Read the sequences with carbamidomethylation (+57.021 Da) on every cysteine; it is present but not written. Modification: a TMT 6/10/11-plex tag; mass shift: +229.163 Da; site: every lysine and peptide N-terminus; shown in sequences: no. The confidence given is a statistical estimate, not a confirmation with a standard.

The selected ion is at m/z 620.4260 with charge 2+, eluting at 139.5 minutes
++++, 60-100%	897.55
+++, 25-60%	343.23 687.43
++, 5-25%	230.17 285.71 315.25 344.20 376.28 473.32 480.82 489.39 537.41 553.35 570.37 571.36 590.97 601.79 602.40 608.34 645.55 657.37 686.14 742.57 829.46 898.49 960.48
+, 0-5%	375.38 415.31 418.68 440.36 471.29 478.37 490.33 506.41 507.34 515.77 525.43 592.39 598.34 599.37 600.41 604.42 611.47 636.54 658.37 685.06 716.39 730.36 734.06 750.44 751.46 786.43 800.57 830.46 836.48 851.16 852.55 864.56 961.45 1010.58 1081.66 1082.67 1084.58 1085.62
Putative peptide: IPIPTLK
Probability: 55%
Alternatives: LPLPTIK, probability 35%; IPLPTIK, probability 5%
Leucine and isoleucine cannot be told apart here.
Observed mass: 1238.837 Da
Assignments, assuming the first:
315.25 → a1+
343.23 → b1+
376.28 → y1+
440.36 → b2+
471.29 → y2-H2O+
489.39 → y2+
490.33 → y2+ isotope
525.43 → a3+
553.35 → b3+
611.47 → p-H2O++
687.43 → y4+
751.46 → b5+
800.57 → y5+
864.56 → b6+
897.55 → y6+
898.49 → y6+ isotope

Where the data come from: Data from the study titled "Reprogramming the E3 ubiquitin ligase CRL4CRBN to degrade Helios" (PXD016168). Species: Homo sapiens. Recorded for this sample: run type: fraction series; strain: Jurkat; material: cells; health: T-cell acute lymphoblastic leukemia cell line; time: 4 hours; tmt channels: vehicle (DMSO) x3, ALV1 1 µM, ALV2 1 µM; fraction: 6. Peptides were produced with trypsin as the protease. Which instrument and fragmentation? Orbitrap Fusion Lumos and CID. Fragment tolerance: 0.5 m/z.